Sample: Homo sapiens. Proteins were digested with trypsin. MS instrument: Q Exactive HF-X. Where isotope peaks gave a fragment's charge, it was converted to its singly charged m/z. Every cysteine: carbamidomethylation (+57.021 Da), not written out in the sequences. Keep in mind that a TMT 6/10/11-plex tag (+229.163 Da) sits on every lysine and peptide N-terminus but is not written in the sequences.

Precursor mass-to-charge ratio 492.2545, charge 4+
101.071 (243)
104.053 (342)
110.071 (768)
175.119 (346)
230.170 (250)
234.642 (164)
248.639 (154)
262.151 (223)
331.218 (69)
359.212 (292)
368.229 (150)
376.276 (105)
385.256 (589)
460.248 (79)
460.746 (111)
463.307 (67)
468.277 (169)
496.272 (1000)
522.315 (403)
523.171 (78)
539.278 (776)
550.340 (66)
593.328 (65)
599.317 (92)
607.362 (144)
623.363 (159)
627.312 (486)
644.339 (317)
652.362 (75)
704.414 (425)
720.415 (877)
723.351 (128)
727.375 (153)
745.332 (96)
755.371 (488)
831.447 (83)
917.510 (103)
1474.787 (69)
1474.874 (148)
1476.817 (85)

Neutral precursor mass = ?
1964.989 Da, where the mass equals 4 times (m/z − 1.00728).

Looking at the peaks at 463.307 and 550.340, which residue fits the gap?
The gap equals 87.033 and corresponds to serine (S), which has a residue mass of 87.032.

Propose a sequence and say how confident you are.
{"HGDIQCGGHAPGSSK": "very high"}

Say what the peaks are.
imm. Q 101.071 | imm. H 110.071 | whole tag 230.170 | y1 376.276 | y2 463.307 | b3 539.278 | y3 550.340 | y4 607.362 | b4 652.362 | y5 704.414

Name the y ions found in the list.
y1, y2, y3, y4 and y5.